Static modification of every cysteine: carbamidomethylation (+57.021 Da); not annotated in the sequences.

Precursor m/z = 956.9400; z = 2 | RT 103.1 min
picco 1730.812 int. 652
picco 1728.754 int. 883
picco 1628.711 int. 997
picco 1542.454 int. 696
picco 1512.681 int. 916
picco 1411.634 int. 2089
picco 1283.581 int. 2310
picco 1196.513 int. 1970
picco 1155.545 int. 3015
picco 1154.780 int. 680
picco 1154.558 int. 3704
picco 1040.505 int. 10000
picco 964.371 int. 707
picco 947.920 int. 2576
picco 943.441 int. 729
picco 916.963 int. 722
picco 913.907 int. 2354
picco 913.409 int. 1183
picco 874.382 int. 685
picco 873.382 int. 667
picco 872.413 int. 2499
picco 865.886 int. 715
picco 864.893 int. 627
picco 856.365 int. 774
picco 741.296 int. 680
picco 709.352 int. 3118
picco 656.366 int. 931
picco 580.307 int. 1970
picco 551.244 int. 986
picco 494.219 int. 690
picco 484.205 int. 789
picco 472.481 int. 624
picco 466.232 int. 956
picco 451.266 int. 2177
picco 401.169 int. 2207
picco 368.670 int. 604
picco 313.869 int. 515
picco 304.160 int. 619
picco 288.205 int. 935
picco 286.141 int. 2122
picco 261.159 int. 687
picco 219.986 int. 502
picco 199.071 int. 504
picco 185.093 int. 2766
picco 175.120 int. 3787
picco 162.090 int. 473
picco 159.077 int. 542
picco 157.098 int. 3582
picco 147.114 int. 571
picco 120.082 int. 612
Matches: {"SPTN[+0.9840]TQENPAYEEYIR": "99%"}
Modified residues: deamidation on N4
Chemical formula: C82H121N21O32
Bonds covered: 15 of 15
Organism: Homo sapiens
Order not fixed by the main ion series: none
Fragment annotation:
175.12	y1
288.21	y2
451.27	y3
580.31	y4
709.35	y5
872.41	y6
943.44	y7
1040.51	y8
1154.56	y9
1283.58	y10
1411.63	y11
1512.68	y12
1728.75	y14
864.89	y14^2
913.41	y15^2
185.09	b2
286.14	b3
401.17	b4
856.37	y14-NH3^2
484.21	b5-H2O
741.30	b7-H2O
157.10	a2
947.92	prec-H2O^2
913.91	y15^2 13C

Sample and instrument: The analysed material came from Homo sapiens. Experimental condition: method: Q Exactive, LC-MS/MS. enzyme=trypsin. Which fragmentation method? HCD.